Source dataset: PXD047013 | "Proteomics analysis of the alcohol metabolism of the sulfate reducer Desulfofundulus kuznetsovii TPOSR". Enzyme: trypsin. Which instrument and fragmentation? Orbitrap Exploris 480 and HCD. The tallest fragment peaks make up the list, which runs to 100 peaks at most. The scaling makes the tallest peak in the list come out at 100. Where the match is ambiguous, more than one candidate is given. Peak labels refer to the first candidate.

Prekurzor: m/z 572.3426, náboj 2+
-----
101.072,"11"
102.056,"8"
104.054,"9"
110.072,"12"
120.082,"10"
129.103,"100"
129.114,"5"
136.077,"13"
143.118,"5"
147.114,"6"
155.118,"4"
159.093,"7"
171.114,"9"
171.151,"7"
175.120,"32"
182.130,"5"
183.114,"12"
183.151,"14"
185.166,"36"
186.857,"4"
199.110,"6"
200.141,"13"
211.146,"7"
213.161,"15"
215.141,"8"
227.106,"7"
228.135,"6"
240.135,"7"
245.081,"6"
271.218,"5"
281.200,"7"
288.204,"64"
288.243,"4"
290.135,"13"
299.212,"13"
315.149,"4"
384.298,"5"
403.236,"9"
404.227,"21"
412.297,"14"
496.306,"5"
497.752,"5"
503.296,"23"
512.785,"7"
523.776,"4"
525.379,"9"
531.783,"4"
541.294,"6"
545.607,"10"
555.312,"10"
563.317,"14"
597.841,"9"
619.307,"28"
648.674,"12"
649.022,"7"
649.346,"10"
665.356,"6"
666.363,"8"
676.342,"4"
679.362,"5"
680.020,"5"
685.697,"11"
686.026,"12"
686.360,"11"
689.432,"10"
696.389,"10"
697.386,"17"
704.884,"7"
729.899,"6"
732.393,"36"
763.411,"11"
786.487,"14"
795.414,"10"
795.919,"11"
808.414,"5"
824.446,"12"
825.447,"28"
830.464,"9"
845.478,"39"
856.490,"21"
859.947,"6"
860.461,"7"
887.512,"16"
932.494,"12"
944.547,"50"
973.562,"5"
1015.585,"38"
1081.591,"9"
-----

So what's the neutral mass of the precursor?
That works out to 1142.671 Da: (m/z − 1.00728) × 2.

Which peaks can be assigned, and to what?
y1: 175.120
y2: 288.204
y3: 403.236
y5: 619.307
y6: 732.393
y7: 845.478
y8: 944.547
y9: 1015.585
b2: 200.141
b3: 299.212
b4: 412.297
b5: 525.379
b8: 856.490
b2-18: 182.130
b2-17: 183.114
b3-18: 281.200
a3: 271.218
a4: 384.298
imm(R): 129.114

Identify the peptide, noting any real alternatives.
KAVLLTDDIR
Probability: 0.99

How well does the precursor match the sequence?
We calculate m/z 572.3402, so the error is +4.1 ppm.

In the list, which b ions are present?
b2, b3, b4, b5 and b8.

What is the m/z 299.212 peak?
At m/z 299.212 the ion is b3, which denotes the first 3 residues (KAV), charge 1+.

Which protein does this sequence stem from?
Predicted nucleic acid-binding protein, contains PIN domain (SAMN02745219_02625, A0A1M6JJI7, Desulfofundulus thermosubterraneus), residues 99 to 108.